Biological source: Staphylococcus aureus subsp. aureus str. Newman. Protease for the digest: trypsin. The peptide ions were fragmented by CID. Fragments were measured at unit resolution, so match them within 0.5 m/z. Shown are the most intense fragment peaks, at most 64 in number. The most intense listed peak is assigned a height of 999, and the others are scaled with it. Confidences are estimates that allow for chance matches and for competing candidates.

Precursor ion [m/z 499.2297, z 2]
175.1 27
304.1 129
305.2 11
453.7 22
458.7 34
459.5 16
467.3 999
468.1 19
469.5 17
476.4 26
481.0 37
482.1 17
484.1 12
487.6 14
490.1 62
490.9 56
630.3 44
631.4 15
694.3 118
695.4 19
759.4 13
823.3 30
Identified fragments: y1 +R at 175.1, y2 or b2 at 304.1, y5 or b5 at 694.3, parent-H2O++ at 490.1
Matches:
#1 RM(+15.99)NFEER: probable
Elemental formula: C40H64N14O14S
Theoretical neutral mass: 996.4447 Da
Explained intensity: 19%
Backbone bonds with an ion: 1 of 6
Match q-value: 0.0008
Measured neutral mass: 996.445 Da
Residues whose order the peaks leave open: R1-E6